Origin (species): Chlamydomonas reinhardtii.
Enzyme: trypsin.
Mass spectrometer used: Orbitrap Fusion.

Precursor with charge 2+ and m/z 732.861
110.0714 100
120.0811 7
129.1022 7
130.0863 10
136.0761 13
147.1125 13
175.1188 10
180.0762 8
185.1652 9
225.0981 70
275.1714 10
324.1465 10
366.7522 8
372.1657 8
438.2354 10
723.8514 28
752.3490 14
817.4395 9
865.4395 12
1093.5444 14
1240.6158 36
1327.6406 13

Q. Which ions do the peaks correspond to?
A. imm H = 110.0714; imm F = 120.0811; y1-H2O+ = 129.1022; y1-NH3+ = 130.0863; imm Y = 136.0761; y1+ = 147.1125; b2+ = 225.0981; y3+ = 275.1714; b3+ = 372.1657; y4+ = 438.2354; precursor-H2O++ = 723.8514; y7+ = 752.3490; y8+ = 865.4395; y10+ = 1093.5444; y11+ = 1240.6158; y12+ = 1327.6406

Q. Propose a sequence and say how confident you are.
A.
1. HSFVEIANEYGAK, probability 99%